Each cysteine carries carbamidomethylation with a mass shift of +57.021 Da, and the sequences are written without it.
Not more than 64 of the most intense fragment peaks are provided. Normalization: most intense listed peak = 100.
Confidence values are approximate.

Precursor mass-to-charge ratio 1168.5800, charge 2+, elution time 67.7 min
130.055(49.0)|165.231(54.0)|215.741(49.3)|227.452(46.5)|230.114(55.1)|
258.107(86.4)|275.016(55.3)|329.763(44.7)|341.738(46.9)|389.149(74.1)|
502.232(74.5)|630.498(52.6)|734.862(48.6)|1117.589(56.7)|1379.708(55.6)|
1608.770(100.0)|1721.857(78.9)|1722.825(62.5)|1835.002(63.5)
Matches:
1) AADMILLDDNFASIVTGVEEGR (prob. 90%)
PTMs: none
Molecular formula: C100H162N26O36S
Calculated monoisotopic mass: 2335.1366 Da
Precursor mass error: +3.8 ppm
Matched intensity: 46%
Bond coverage: 6 of 21
Neutral mass: 2335.145 Da
Termini: one end was not made by the enzyme
Residues whose order the peaks leave open: A1-D3, D8-F11, A12-R22
Peak identities: y11 1117.589 | y15 1608.770 | y16 +L 1721.857 | b3 +AAD 258.107 | b4 +M 389.149 | b5 +I 502.232 | a3 230.114

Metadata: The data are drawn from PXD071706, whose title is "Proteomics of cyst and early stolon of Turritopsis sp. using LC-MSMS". Sample details: organism: Turritopsis sp; material: early stolon; treatment: mechanical injury. Proteolysis: trypsin. Mass spectrometer LTQ Orbitrap, fragmentation HCD.